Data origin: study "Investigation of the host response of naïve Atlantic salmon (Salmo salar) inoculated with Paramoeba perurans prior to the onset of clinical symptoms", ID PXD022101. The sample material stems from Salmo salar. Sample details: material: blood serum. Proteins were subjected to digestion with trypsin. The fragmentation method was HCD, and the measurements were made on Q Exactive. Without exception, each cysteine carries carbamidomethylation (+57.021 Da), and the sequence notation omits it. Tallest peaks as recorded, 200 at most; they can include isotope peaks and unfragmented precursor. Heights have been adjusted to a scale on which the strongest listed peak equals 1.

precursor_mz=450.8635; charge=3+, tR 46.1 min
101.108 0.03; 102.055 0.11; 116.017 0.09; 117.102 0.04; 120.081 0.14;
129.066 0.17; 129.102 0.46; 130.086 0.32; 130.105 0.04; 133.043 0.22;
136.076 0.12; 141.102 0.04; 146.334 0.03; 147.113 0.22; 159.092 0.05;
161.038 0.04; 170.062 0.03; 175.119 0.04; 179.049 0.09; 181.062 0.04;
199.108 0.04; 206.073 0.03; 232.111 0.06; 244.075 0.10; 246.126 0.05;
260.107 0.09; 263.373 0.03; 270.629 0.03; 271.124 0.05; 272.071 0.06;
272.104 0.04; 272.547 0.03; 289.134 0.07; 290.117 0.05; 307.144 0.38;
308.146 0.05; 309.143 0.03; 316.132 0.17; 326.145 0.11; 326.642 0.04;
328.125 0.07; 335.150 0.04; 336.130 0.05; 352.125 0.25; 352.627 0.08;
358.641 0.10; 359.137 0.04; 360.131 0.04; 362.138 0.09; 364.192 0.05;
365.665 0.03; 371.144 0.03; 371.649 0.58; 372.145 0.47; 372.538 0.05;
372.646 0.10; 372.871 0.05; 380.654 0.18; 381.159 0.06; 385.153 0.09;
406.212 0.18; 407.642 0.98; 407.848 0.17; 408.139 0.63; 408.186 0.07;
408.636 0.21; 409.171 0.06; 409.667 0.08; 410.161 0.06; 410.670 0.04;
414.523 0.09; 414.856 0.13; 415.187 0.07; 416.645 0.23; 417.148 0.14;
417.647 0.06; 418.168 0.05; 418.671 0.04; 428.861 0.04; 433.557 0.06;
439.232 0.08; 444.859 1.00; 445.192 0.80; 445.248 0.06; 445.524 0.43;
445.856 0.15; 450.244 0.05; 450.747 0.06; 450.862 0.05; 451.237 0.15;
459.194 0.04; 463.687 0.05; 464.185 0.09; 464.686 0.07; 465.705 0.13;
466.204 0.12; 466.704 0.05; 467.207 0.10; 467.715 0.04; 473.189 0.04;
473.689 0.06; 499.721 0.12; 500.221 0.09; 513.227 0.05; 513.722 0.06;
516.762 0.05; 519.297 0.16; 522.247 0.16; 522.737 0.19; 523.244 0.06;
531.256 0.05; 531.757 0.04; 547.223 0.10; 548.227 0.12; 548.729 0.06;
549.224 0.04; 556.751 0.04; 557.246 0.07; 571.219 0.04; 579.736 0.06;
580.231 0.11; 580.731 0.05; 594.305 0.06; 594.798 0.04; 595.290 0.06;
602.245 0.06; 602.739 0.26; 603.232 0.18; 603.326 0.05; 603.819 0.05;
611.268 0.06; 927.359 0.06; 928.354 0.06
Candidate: ECLLYDLVCK + a calcium ion in place of two protons (+37.947 Da) (site open), probability 90%
Peak assignments:
* 101.11 = immonium K
* 102.06 = a1
* 129.10 = y1-H2O
* 130.09 = y1-NH3
* 130.11 = y1-H2O+i
* 133.04 = immonium C(cam)
* 136.08 = immonium Y
* 147.11 = y1
* 272.07 = b2-H2O
* 289.13 = y2-H2O
* 290.12 = y2-NH3
* 307.14 = y2
* 308.15 = y2+i
* 328.13 = y5-NH3^2
* 385.15 = b3-H2O
* 406.21 = y3
* 407.85 = y9^3
* 408.19 = y9^3+i
* 418.17 = y6^2
* 418.67 = y6^2+i
* 444.86 = precursor-H2O^3
* 445.19 = precursor-H2O^3+i
* 445.52 = precursor-H2O^3+2i
* 445.86 = precursor-H2O^3+3i
* 450.86 = precursor^3
* 465.71 = y7-H2O^2
* 466.20 = y7-H2O^2+i
* 466.70 = y7-H2O^2+2i
* 519.30 = y4
* 522.25 = y8-H2O^2
* 522.74 = y8-NH3^2
* 531.26 = y8^2
* 531.76 = y8^2+i
* 611.27 = y9^2
* 927.36 = b7-H2O
* 928.35 = b7-H2O+i